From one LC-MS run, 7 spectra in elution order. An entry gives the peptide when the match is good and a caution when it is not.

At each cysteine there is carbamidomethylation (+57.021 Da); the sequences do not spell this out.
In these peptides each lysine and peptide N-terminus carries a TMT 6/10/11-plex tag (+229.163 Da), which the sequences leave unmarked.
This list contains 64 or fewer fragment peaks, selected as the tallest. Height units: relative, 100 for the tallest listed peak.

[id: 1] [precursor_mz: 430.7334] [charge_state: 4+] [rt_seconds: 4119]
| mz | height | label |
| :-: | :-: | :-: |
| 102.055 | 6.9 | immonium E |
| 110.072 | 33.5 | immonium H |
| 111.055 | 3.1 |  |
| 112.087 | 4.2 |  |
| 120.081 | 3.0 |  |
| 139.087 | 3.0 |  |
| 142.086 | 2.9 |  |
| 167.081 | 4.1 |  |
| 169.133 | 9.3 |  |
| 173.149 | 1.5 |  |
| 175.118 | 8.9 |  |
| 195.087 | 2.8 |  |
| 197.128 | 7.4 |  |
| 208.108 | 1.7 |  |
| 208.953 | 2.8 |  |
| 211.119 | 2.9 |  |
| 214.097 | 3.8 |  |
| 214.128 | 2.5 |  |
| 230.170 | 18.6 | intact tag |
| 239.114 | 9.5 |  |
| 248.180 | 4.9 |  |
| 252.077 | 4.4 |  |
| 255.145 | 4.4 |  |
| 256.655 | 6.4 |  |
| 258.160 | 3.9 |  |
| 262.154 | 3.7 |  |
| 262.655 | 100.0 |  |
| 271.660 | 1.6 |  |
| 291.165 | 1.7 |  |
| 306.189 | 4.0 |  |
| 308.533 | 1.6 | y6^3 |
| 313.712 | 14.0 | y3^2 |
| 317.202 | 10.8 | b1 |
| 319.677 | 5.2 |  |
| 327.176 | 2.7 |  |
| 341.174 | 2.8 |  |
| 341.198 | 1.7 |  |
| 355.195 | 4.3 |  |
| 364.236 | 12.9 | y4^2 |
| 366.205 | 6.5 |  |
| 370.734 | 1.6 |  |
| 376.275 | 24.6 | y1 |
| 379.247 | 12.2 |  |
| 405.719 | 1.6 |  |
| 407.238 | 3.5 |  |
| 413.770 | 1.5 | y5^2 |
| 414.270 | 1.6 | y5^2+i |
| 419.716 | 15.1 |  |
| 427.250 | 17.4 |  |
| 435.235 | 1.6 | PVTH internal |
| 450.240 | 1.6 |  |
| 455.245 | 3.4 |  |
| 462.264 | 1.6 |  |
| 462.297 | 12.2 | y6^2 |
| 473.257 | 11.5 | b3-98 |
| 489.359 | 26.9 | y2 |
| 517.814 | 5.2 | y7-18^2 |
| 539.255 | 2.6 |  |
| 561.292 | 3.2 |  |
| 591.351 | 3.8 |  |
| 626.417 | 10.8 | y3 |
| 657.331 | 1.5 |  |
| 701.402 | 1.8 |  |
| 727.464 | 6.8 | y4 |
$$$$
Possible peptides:
- SSS(+79.97)PEPVTHLK: 0.80
- SS(+79.97)SPEPVTHLK: 0.20
The peaks do not settle the modification site.

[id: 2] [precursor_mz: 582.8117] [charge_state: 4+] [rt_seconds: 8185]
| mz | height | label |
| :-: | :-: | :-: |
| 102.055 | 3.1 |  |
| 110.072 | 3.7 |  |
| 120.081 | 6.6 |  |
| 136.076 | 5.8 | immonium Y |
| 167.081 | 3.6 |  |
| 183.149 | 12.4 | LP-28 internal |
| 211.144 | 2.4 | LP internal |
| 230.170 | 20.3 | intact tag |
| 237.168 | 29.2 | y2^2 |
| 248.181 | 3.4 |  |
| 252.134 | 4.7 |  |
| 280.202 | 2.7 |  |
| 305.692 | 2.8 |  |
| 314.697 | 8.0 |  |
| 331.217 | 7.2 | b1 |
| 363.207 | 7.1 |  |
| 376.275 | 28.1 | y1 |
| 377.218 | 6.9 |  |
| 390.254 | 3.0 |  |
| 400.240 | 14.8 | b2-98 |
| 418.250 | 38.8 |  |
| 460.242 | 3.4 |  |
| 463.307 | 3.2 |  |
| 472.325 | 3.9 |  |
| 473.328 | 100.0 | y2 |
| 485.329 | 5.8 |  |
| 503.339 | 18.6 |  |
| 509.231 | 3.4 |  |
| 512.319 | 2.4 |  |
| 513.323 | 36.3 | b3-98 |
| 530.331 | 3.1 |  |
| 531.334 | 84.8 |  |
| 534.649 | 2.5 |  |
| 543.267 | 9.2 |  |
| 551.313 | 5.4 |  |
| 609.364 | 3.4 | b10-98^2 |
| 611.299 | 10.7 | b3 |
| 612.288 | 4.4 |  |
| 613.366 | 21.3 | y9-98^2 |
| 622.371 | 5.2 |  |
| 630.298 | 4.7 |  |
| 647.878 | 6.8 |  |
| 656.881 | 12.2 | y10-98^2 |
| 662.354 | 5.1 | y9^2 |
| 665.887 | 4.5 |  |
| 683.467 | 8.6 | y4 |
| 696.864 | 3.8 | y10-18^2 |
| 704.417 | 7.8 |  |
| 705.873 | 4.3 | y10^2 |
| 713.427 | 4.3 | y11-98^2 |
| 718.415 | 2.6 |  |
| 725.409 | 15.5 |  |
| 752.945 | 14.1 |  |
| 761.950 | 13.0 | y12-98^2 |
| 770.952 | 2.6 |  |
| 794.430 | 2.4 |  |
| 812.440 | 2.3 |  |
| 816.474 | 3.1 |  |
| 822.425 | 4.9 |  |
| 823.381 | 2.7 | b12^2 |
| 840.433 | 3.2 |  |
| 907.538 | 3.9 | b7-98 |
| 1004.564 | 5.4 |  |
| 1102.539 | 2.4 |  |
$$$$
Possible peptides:
- TS(+79.97)LPPISPGRYS(+79.97)PIPK: 0.55
- TSLPPIS(+79.97)PGRYS(+79.97)PIPK: 0.45
The peaks do not settle the modification site.

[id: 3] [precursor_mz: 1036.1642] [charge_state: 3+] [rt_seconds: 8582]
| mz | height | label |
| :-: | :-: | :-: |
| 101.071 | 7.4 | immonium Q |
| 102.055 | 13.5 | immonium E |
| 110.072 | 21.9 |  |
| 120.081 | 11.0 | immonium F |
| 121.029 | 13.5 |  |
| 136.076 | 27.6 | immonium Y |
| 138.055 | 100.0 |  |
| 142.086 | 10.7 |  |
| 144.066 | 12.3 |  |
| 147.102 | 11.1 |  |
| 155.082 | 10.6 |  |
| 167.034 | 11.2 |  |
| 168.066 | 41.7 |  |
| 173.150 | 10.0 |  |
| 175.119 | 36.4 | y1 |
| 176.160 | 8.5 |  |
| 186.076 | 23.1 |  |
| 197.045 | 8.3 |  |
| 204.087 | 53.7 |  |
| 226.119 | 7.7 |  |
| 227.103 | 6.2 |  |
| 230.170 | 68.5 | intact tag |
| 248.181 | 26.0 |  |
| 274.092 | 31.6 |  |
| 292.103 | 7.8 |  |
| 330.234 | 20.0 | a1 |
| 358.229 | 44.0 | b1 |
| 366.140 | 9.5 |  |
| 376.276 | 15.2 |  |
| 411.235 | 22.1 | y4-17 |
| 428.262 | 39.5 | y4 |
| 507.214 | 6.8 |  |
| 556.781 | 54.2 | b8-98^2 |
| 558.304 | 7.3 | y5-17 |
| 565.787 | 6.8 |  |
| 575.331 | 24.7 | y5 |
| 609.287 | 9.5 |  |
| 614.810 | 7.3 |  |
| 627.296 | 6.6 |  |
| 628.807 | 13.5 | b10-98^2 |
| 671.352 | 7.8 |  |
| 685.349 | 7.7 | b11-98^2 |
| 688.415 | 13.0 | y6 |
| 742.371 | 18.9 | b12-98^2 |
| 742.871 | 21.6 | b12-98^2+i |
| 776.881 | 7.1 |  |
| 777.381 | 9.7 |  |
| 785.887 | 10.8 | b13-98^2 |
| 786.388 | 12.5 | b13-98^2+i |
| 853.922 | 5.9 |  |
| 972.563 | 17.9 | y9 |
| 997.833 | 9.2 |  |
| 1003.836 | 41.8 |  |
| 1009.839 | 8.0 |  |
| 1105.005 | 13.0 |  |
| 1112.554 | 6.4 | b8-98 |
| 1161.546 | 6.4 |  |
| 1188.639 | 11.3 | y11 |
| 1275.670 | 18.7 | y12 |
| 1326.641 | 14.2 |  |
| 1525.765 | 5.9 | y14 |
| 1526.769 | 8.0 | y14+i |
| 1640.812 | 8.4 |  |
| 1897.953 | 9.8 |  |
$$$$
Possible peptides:
- QPS(+79.97)RESTDGSINSYSSEGNLIFPGVR: 0.40
- QPSRES(+79.97)TDGSINSYSSEGNLIFPGVR: 0.30
- QPSREST(+79.97)DGSINSYSSEGNLIFPGVR: 0.15
- QPSRESTDGS(+79.97)INSYSSEGNLIFPGVR: 0.10
The peaks do not settle the modification site.

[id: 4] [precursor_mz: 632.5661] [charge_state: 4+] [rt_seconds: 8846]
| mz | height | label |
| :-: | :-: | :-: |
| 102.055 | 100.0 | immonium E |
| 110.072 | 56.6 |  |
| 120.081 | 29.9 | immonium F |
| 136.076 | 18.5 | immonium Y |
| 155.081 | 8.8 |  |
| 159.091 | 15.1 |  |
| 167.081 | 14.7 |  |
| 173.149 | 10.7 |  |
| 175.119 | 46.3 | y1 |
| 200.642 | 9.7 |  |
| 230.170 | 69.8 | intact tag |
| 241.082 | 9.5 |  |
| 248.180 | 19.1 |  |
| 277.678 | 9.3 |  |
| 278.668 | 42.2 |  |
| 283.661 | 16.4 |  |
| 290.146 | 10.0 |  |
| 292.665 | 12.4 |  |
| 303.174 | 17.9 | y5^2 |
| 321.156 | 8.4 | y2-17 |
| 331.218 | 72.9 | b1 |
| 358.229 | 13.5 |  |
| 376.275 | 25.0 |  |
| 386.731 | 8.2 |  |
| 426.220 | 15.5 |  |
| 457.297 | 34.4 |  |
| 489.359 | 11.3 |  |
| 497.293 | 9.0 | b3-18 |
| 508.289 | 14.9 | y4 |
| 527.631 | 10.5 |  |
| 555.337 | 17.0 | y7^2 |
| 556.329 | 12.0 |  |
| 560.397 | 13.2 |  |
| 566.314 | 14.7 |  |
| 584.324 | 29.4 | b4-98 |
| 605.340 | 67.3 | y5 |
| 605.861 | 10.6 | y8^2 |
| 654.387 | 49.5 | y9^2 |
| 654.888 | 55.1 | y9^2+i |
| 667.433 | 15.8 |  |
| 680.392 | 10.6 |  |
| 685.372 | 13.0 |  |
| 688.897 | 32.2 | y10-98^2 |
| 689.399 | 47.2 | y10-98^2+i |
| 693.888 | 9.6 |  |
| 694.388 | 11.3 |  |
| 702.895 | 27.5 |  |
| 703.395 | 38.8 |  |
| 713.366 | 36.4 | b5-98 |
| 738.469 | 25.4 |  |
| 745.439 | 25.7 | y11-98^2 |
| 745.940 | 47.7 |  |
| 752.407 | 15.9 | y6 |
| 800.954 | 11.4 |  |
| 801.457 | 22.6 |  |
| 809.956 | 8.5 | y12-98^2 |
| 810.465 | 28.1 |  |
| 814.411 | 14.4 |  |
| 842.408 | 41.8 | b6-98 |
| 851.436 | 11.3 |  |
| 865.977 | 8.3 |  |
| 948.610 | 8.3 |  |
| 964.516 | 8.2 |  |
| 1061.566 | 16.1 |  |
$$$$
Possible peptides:
- TPSS(+79.97)EEIS(+79.97)PTKFPGLYR: 0.50
- TPS(+79.97)SEEIS(+79.97)PTKFPGLYR: 0.50
The peaks do not settle the modification site.

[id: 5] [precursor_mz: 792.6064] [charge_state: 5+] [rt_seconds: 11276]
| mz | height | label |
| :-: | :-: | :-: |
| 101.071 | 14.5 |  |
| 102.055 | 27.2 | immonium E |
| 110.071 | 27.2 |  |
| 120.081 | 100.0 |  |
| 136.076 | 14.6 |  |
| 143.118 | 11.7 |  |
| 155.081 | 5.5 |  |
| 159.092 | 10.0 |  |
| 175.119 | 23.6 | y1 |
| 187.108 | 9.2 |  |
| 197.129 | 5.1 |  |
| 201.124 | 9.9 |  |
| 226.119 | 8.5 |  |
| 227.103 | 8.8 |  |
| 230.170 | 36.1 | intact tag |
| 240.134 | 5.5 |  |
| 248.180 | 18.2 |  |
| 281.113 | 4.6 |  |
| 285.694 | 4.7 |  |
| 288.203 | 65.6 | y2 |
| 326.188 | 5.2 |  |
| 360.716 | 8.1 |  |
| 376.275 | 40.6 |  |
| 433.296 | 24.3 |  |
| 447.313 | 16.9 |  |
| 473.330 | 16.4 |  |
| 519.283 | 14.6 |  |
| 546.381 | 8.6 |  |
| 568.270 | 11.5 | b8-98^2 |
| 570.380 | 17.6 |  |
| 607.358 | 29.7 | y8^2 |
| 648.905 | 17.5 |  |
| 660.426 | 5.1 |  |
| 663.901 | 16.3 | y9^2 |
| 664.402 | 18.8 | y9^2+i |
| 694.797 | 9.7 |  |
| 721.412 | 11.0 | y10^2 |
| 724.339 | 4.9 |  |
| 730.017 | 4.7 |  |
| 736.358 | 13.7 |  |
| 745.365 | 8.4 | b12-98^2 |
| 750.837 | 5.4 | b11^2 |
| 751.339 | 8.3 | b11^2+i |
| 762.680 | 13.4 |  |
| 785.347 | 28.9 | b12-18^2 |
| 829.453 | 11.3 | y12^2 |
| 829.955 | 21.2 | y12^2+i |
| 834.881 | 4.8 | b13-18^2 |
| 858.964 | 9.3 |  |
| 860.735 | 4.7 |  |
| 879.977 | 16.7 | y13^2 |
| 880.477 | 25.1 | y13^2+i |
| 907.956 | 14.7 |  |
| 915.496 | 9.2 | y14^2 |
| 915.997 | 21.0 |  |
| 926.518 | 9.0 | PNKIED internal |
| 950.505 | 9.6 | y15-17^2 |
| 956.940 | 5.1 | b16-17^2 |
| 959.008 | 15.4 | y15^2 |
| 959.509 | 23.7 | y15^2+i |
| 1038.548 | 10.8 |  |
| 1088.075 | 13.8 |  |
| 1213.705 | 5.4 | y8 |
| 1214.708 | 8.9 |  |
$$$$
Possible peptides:
- EVS(+79.97)SRPST(+79.97)PGLSVVSGISATSEDIPNKIEDLR: 0.25
- EVSS(+79.97)RPST(+79.97)PGLSVVSGISATSEDIPNKIEDLR: 0.25
- EVSSRPS(+79.97)T(+79.97)PGLSVVSGISATSEDIPNKIEDLR: 0.15
- EVS(+79.97)S(+79.97)RPSTPGLSVVSGISATSEDIPNKIEDLR: 0.10
The peaks do not settle the modification site.

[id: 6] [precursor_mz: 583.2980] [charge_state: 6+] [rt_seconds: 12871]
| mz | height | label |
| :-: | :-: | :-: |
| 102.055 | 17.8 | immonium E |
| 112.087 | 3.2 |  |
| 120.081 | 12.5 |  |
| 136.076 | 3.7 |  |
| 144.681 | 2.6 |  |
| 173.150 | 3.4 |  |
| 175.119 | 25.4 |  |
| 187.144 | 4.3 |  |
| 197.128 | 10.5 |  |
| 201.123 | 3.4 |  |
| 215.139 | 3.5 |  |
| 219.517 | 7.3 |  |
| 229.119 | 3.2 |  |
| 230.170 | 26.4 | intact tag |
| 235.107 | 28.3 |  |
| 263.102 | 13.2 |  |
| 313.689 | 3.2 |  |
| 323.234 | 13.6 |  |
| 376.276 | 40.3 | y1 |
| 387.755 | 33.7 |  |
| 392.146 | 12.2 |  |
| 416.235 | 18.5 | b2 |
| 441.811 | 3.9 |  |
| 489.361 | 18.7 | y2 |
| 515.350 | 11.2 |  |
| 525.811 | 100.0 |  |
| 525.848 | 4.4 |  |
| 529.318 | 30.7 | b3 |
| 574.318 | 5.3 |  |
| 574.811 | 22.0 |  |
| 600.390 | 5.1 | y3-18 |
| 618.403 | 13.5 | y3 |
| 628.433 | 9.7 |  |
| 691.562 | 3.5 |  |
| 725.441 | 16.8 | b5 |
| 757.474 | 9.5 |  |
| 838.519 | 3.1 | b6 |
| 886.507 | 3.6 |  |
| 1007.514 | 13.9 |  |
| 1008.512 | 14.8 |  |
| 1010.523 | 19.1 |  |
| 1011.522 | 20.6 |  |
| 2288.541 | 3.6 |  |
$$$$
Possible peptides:
- ADLPVITIDPAS(+79.97)PQS(+79.97)PESVDLVNEELK: 0.30
- ADLPVIT(+79.97)IDPAS(+79.97)PQSPESVDLVNEELK: 0.20
- ADLPVIT(+79.97)IDPASPQS(+79.97)PESVDLVNEELK: 0.20
- ADLPVITIDPAS(+79.97)PQSPES(+79.97)VDLVNEELK: 0.05
The peaks do not settle the modification site.

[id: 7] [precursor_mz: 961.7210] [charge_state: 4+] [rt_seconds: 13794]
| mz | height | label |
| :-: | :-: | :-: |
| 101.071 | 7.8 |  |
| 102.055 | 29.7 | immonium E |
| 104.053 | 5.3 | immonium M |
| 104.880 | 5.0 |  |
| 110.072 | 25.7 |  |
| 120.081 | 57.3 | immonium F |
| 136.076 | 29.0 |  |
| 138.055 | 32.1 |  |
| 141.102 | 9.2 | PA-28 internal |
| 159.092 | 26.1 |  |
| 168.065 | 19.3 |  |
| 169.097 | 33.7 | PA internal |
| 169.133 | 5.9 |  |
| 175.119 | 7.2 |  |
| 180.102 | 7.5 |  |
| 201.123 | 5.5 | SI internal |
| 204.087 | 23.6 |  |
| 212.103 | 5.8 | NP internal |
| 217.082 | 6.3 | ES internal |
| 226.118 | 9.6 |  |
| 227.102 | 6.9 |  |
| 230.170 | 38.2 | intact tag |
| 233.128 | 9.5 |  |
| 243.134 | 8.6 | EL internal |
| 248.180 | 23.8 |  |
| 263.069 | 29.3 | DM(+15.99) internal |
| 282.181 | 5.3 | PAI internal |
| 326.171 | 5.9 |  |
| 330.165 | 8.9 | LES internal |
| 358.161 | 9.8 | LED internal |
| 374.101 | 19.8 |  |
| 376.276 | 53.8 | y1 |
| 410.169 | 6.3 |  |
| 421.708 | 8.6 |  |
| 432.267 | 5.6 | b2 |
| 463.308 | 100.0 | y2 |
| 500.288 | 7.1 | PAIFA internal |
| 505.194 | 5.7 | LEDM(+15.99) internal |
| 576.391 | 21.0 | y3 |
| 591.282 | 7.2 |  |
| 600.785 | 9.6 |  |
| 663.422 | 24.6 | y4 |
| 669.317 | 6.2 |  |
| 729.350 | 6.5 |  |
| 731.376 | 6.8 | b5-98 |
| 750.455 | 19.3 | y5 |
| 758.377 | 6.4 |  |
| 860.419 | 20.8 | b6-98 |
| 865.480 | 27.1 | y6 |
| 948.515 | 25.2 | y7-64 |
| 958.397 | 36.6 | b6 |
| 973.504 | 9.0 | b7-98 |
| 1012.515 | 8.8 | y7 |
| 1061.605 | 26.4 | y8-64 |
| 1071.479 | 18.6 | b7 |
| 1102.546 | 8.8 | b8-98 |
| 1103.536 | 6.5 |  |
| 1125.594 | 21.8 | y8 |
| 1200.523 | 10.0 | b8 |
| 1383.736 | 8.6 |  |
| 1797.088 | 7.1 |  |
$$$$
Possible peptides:
- TTTS(+79.97)EELEDM(+15.99)LESGNPAIFASGIIM(+15.99)DSSISK: 0.50
- TTT(+79.97)SEELEDM(+15.99)LESGNPAIFASGIIM(+15.99)DSSISK: 0.35
The peaks do not settle the modification site.

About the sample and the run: The sample comes from Mus musculus. Recorded for this sample: method: TMT labelled, phosphopeptide enrichment, LC-MS/MS. Proteins were digested with trypsin. These are HCD spectra.